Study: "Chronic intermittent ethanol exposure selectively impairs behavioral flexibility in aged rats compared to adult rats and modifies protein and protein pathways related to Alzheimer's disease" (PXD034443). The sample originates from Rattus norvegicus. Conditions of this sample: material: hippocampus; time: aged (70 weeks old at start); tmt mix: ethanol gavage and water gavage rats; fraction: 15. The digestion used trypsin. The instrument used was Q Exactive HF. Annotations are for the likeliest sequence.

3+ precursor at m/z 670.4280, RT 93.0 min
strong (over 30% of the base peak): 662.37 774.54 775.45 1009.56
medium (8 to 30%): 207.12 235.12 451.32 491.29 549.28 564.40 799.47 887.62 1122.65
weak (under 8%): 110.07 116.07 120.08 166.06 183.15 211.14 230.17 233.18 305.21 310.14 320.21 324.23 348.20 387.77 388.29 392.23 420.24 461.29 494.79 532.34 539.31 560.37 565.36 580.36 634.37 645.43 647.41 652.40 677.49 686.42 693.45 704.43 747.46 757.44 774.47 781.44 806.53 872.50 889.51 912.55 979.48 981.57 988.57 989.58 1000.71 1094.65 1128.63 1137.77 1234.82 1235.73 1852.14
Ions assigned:
451.32,y(1) +K(+304.21)
564.40,y(2) +L
677.49,y(3) +L
774.54,y(4) +P
387.77,y(4)++
887.62,y(5) +L
1000.71,y(6) +I
1137.77,y(7) +H
1234.82,y(8) +P
420.24,b(1) +(+304.21)-D
549.28,b(2) +E
662.37,b(3) +L
775.45,b(4) +L
872.50,b(5) +P
1009.56,b(6) +H
1122.65,b(7) +I
1235.73,b(8) +L
757.44,b(4)-H2O
634.37,a(3)
747.46,a(4)
981.57,a(6)
1094.65,a(7)
183.15,int(LP-CO)
207.12,int(PH-CO)
211.14,int(LP)
235.12,int(PH)
324.23,int(LLP)
348.20,int(LPH)
461.29,int(LLPH)
110.07,H immonium
305.21,whole tag
Leading candidate: (+304.21)-DELLPHILPLLK(+304.21) (99%)
Mods: a TMTpro tag on the N-terminus and a TMTpro tag on K12
Chemical formula: C83[13C]14H163N17[15N]4O23
Theoretical neutral mass: 2008.2582 Da
Mass error: +2.0 ppm
Matched intensity: 81%
Order not shown by the fragments: none